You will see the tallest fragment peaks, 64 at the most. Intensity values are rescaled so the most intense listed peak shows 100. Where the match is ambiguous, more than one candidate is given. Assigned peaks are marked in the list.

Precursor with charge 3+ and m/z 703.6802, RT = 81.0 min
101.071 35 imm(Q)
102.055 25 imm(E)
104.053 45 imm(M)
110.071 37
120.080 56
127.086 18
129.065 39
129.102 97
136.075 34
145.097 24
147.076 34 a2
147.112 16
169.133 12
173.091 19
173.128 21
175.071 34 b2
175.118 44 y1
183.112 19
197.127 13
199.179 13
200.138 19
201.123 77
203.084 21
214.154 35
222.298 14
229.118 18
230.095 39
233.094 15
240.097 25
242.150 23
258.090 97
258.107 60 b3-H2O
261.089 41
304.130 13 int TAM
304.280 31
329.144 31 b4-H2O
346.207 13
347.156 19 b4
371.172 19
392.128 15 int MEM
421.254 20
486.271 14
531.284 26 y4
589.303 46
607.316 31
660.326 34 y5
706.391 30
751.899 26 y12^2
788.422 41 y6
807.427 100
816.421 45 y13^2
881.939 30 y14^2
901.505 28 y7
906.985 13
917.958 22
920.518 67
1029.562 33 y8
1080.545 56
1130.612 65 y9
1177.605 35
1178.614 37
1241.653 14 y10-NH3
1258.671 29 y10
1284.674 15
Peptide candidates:
#1 SSTAMEMLQTQLKELNER, 0.99
Modified residues: none | Theoretical neutral mass: 2108.0242 Da | Mass error: -2.6 ppm | Bonds covered: 12 of 17 | Protein match: Centromere protein F (CENPF, P49454) | Residues: 2436-2453 | Stretches of unproven order: T3-A4, M7-L8, L15-E17

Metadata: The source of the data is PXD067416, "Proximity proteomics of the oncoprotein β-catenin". The sample was sourced from Homo sapiens. Sample conditions: strain: HEK293T; material: cells, streptavidin pull-down of biotinylated proteins; treatment: biotin; dose: 500 µM biotin; time: 0.5 h biotin labelling; medium: DMEM with 10% fetal bovine serum. Proteins were proteolysed with trypsin. The instrument was LTQ Orbitrap Velos, and the fragmentation method was HCD.